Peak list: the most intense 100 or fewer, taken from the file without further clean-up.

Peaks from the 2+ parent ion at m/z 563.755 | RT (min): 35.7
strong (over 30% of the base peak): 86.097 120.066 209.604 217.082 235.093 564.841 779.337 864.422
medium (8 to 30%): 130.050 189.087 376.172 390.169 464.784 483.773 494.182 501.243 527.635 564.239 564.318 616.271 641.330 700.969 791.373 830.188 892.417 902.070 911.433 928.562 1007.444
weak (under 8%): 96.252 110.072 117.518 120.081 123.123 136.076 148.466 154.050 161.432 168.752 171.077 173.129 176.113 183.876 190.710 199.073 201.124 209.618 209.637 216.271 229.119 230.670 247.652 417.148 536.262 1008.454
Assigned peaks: 86.097 = Imm-L/I, 120.066 = y1, 136.076 = Imm-Y, 189.087 = a2, 199.073 = b2-H2O, 201.124 = internal ID-CO, 217.082 = b2, 229.119 = internal ID, 235.093 = y2, 390.169 = b6^2, 501.243 = b4, 616.271 = b5, 779.337 = b6, 864.422 = a7, 892.417 = b7, 1007.444 = b8, 1008.454 = b8 iso1
Peptide call: SEQRDYIDT
Certainty: very strong, 99%
Modified residues: none; Explained intensity: 59%; Bonds covered: 6 of 8; Measured neutral mass: 1125.495 Da; Order not fixed by the main ion series: S1-E2, Q3-R4

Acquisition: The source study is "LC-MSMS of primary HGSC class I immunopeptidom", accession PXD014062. Source species: Homo sapiens. Recorded for this sample: material: ovarian tumor tissue; clinical group: high-grade serous ovarian carcinoma; extract: MHC class I immunoprecipitated peptides (W6/32). The peptides were analyzed without enzymatic digestion. Measured on Q Exactive HF.